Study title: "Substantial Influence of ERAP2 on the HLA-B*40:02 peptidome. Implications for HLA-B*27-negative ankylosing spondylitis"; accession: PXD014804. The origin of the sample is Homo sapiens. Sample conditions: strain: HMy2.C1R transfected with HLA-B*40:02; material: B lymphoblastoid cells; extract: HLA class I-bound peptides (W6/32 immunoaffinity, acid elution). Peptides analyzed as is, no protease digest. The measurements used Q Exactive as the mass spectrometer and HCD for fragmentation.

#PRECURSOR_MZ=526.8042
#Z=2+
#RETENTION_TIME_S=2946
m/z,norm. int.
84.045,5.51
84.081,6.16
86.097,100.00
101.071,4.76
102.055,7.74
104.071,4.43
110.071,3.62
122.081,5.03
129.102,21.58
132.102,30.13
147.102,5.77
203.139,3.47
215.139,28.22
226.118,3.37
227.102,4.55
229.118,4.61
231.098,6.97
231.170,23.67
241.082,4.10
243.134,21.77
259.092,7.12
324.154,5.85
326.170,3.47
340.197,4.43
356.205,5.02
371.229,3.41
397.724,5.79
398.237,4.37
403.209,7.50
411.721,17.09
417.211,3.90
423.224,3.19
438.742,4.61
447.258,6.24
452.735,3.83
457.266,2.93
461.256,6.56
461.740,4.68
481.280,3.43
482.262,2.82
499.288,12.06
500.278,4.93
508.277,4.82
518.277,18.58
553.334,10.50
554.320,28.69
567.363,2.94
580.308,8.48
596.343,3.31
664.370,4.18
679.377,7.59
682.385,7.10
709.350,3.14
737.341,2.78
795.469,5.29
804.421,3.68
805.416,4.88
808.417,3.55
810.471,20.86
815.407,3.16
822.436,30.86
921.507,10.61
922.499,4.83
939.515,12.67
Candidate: LETHDIIVI, 80%; KELPEPNLL, 10%
More than one peptide fits the precursor and some of the fragments.
Identified fragments for the leading candidate:
- 86.097: L/I immonium
- 822.436: b(7)
- 132.102: y(1)
- 215.139: a(2)
- 231.170: y(2)
- 243.134: b(2)
- 810.471: y(7)
- 411.721: b(7)++
- 939.515: y(8)
- 921.507: b(8)
- 102.055: E immonium
- 231.098: int(ET)
- 461.256: b(8)++
- 84.045: E-H2O immonium
- 229.118: int(DI)
- 804.421: b(7)-H2O
- 110.071: H immonium
- 326.170: b(3)-H2O
- 709.350: b(6)